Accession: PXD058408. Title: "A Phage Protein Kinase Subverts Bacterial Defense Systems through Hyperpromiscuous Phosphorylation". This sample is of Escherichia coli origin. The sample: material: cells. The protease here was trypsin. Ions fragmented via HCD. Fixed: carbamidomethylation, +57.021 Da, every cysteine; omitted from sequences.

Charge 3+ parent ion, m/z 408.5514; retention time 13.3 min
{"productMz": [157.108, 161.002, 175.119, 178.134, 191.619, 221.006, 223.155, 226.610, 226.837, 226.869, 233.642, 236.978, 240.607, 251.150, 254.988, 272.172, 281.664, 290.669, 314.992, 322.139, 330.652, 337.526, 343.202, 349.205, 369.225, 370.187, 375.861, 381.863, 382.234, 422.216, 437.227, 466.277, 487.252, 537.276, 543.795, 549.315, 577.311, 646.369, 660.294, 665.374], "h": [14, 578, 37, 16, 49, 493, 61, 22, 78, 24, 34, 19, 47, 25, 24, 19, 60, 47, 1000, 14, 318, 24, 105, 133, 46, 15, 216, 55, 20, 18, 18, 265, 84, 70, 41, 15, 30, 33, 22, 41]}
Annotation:
- y_1, 175.12
- y_4, 537.28
- y_5, 665.37
- y_9^2, 487.25
- y_10^2, 543.80
- b_2, 251.15
- b_5, 422.22
- y_1-18, 157.11
- a_2, 223.16
Likeliest peptide: HIGGGHKQAYR
P(correct): 0.90
Mods: none; Chemical formula: C53H82N20O14; Monoisotopic mass: 1222.6319 Da; Precursor error: +0.4 ppm; Bond coverage: 6 of 10; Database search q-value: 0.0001; Source protein: Large ribosomal subunit protein uL2 (rplB, P60424); Measured neutral mass: 1222.632 Da